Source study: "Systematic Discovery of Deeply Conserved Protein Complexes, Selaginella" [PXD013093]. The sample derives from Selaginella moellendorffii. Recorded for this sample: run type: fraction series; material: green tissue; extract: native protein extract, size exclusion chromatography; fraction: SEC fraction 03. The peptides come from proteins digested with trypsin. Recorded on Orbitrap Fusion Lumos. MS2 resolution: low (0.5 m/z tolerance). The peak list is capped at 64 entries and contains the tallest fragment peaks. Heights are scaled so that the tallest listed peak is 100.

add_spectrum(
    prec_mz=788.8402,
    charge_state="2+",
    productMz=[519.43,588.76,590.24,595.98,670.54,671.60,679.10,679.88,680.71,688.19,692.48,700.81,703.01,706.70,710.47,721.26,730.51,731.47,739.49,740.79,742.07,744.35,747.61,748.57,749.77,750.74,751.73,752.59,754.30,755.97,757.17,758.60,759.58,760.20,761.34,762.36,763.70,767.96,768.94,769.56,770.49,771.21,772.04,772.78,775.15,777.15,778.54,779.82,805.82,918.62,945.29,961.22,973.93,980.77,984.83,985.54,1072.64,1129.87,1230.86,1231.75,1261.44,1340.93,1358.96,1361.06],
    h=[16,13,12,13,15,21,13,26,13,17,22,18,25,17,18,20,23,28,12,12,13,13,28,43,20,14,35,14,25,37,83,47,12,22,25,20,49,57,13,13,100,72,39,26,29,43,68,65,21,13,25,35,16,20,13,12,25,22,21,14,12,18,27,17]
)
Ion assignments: y4 at 519.43; y8 at 1072.64; y11^2 +QTG at 679.88; precursor-H2O^2 at 779.82
Peptide call: AM[+15.9949]QTGYDFQQDTR, 90%
Calculated mass: 1575.6624 Da | Precursor mass error: +2.2 ppm | Explained intensity: 8% | Backbone bonds with an ion: 3 of 12 | Order not fixed by the main ion series: A1-M2, Q3-G5, Y6-Q9, Q10-R13